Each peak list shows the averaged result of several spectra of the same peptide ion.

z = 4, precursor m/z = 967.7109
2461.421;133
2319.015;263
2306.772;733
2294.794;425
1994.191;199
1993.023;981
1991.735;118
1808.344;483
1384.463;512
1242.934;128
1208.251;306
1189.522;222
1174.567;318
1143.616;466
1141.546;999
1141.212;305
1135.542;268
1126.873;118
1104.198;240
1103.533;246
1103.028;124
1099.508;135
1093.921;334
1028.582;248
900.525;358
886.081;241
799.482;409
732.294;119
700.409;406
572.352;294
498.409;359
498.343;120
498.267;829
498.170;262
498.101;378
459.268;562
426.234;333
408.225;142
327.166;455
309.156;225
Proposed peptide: T[Phospho]TTVN[Deamidated]GGTVHFKGEVVN[Deamidated]AAC[Carbamidomethyl]AVDAGSVDQTVQLGQVR
Posterior probability: 25%
Other possibilities: TTT[Phospho]VN[Deamidated]GGTVHFKGEVVN[Deamidated]AAC[Carbamidomethyl]AVDAGSVDQTVQLGQVR (prob. 10%); TT[Phospho]TVN[Deamidated]GGTVHFKGEVVN[Deamidated]AAC[Carbamidomethyl]AVDAGSVDQTVQLGQVR (prob. 10%); TTTVN[Deamidated]GGT[Phospho]VHFKGEVVN[Deamidated]AAC[Carbamidomethyl]AVDAGSVDQTVQLGQVR (prob. 10%)
Identified fragments, assuming the first:
  459.268 y4
  572.352 y5
  700.409 y6
  799.482 y7
  900.525 y8
  1028.582 y9
  1143.616 y10
  1099.508 b32^3+

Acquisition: Sample origin: Escherichia coli. Fragmentation mode: HCD.